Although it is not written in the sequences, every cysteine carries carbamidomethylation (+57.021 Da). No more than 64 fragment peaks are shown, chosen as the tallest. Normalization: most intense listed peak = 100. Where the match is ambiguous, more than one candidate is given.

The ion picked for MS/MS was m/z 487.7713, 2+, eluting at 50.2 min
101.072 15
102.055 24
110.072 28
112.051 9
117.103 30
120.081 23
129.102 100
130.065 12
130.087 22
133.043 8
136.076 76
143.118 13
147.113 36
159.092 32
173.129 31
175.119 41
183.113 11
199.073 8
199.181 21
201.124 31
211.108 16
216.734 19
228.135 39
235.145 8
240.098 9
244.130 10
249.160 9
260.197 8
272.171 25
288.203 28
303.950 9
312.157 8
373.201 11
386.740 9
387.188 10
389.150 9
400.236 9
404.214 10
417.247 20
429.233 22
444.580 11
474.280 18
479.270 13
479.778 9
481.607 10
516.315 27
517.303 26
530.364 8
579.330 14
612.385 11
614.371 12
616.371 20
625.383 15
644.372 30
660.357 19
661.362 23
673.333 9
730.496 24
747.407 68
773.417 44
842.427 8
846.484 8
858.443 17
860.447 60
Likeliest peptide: VQMVLQEK
Reliability: high
Mods: none
Monoisotopic mass: 973.5267 Da
Source protein: Nesprin-2 (Syne2, Q6ZWQ0)
Position in protein: 4318-4325
Neutral mass: 973.528 Da
Residues the ladder does not order: V1-Q2, Q6-E7
What each peak is: 129.102 is y1-H2O | 747.407 is y6 | 228.135 is b2 | 147.113 is y1 | 517.303 is y4 | 102.055 is imm. E | 130.087 is y1-NH3 | 429.233 is y7-H2O++ | 616.371 is y5 | 858.443 is y7-NH3 | 211.108 is b2-NH3 | 101.072 is imm. Q | 404.214 is y3 | 387.188 is y3-NH3

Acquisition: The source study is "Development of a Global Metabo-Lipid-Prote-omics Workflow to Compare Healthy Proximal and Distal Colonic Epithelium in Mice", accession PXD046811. Organism of origin: Mus musculus. The sample: genotype: wild type; health: healthy. The proteins were cleaved with trypsin. How were the spectra acquired? On Q Exactive HF-X, using HCD.